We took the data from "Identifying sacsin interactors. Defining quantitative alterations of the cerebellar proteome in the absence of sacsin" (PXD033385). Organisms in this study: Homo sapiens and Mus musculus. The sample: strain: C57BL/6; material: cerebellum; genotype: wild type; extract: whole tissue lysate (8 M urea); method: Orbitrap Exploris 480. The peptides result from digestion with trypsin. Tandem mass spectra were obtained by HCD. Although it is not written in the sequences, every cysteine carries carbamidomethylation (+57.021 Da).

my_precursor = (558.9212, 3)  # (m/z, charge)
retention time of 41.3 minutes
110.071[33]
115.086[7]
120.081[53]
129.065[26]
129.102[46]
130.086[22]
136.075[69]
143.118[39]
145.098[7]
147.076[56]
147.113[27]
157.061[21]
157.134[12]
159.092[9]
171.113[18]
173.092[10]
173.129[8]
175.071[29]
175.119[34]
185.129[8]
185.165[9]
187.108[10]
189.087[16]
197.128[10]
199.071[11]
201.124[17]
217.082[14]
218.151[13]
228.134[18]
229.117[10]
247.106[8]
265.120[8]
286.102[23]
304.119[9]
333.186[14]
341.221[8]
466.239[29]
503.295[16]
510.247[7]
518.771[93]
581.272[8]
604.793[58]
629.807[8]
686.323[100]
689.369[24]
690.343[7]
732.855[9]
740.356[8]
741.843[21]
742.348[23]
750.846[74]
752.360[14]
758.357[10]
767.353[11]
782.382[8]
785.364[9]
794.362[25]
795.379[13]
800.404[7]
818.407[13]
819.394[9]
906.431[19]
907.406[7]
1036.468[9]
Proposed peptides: {"SSEYGDLRWDYQR": "almost certain"}
Modifications: none | Molecular formula: C73H103N21O25 | Monoisotopic mass: 1673.7434 Da | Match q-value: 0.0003 | Source protein: Serine/threonine-protein kinase PAK 5 (Pak5, Q8C015) | Taxon: Mus musculus | Residues the ladder does not order: G5-D6, L7-R8, Y11-Q12
Ions assigned: 175.12 y1 +R | 466.24 y3 +YQ | 581.27 y4 +D | 767.35 y5 +W | 518.77 y7^2 +LR | 604.79 y9^2 +GD | 686.32 y10^2 +Y | 750.85 y11^2 +E | 794.36 y12^2 +S | 175.07 b2 +SS | 304.12 b3 +E | 906.43 y6-NH3 | 510.25 y7-NH3^2 | 741.84 y11-H2O^2 | 785.36 y12-H2O^2 | 157.06 b2-H2O | 286.10 b3-H2O | 147.08 a2 | 189.09 internal SE-CO | 199.07 internal SE-H2O | 201.12 internal DL-CO | 217.08 internal SE | 229.12 internal DL | 136.08 imm. Y | 159.09 imm. W | 742.35 y11-H2O^2 M+1